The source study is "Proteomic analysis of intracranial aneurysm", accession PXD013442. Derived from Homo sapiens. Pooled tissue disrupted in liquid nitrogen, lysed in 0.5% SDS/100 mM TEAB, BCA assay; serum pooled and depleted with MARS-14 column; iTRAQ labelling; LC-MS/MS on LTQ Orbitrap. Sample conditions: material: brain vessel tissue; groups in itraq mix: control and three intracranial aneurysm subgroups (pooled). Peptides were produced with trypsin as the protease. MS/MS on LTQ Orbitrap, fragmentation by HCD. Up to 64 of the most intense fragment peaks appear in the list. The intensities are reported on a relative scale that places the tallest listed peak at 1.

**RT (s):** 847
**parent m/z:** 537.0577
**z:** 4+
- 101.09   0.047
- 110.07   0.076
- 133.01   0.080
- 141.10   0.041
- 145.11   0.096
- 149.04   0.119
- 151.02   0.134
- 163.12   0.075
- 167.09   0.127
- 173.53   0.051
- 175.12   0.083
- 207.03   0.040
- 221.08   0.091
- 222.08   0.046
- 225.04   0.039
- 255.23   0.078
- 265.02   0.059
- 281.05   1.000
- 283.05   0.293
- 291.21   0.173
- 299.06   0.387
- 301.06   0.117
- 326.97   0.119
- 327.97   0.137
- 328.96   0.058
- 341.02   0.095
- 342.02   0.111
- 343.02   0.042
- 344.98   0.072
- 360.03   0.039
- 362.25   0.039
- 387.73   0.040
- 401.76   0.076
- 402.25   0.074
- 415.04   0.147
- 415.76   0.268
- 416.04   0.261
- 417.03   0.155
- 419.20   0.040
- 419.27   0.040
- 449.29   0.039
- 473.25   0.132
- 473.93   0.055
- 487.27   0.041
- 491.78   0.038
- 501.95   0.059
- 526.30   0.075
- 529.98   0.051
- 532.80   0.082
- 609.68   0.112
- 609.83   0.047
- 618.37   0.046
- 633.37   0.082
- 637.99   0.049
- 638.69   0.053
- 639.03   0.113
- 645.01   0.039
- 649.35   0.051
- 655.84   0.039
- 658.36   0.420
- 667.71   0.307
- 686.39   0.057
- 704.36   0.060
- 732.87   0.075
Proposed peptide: (+144.10)-SSPAAK(+144.10)PGSTPSRPSSAK(+144.10)
Confidence: 0.99
Modifications: an iTRAQ 4-plex tag on the N-terminus, an iTRAQ 4-plex tag on K6 and an iTRAQ 4-plex tag on K18
Elemental formula: C83[13C]9H157N26[15N]3O29
Calculated mass: 2144.1915 Da
Matched intensity: 23%
Bonds covered: 9 of 17
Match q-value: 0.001
Protein's organism: Homo sapiens
Residues whose order the peaks leave open: P3-A5, G8-R13, P14-S15
Fragment matches:
145.11 → whole tag
291.21 → y(1)
362.25 → y(2)
415.76 → b(6)(2+)
449.29 → y(3)
529.98 → y(13)(3+)
532.80 → prec-17(4+)
609.68 → y(16)(3+)
609.83 → y(11)(2+)
633.37 → y(5)
638.69 → y(17)(3+)
639.03 → y(17)(3+) 13C
649.35 → y(12)-18(2+)
658.36 → y(12)(2+)